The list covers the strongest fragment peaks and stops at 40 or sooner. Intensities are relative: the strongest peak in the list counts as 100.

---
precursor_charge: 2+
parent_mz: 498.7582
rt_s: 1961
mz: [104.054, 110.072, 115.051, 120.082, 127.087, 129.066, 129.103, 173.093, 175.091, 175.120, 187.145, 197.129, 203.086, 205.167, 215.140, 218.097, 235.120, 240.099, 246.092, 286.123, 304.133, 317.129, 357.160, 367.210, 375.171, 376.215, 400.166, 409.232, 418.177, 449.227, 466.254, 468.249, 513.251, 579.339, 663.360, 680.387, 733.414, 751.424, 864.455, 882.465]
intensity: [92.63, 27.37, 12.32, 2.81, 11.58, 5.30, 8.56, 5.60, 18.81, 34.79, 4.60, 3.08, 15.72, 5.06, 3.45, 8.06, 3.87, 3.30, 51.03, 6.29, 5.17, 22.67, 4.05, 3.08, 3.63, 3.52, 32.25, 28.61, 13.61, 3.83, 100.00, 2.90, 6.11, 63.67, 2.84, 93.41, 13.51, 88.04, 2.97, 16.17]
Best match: [+43.0058]-AMATLGPHR
Assignment confidence: 99%
Modifications: carbamylation on the N-terminus | Chemical formula: C41H69N15O12S | Theoretical neutral mass: 995.4971 Da | Error: +4.8 ppm | Explained intensity: 94% | Cleavages seen: 7 of 8 | Protein: Breast cancer metastasis-suppressor 1-like protein (BRMS1L, Q5PSV4) | Organism: Homo sapiens
Peaks accounted for: {"y1 +R": 175.120, "y3 +PH": 409.232, "y4 +G": 466.254, "y5 +L": 579.339, "y6 +T": 680.387, "y7 +A": 751.424, "y7++": 376.215, "y8 +M": 882.465, "b1 +[+43.0058]-A": 115.051, "b2 +M": 246.092, "b3 +A": 317.129, "b4 +T": 418.177, "y4-NH3": 449.227, "y6-NH3": 663.360, "y7-H2O": 733.414, "y7-H2O++": 367.210, "y8-H2O": 864.455, "b4-H2O": 400.166, "b5-H2O": 513.251, "a2": 218.097, "int AT": 173.093, "int MA-CO": 175.091, "int TL-CO": 187.145, "int TL-H2O": 197.129, "int MA": 203.086, "int TL": 215.140, "int PH": 235.120, "int MAT-H2O": 286.123, "int MAT": 304.133, "immonium M": 104.054, "immonium H": 110.072}

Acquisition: Source species: Homo sapiens. U2OS cells expressing lysine-deficient tagged SUMO; SUMO conjugates purified, digested, SUMO-modified peptides enriched and analysed unfractionated and in fractions by nanoLC-MS/MS on a Q Exactive HF. Conditions of this sample: strain: U2OS; material: cells; method: Q Exactive HF; fraction: F2. Digestion: trypsin. MS2 fragmentation method: HCD.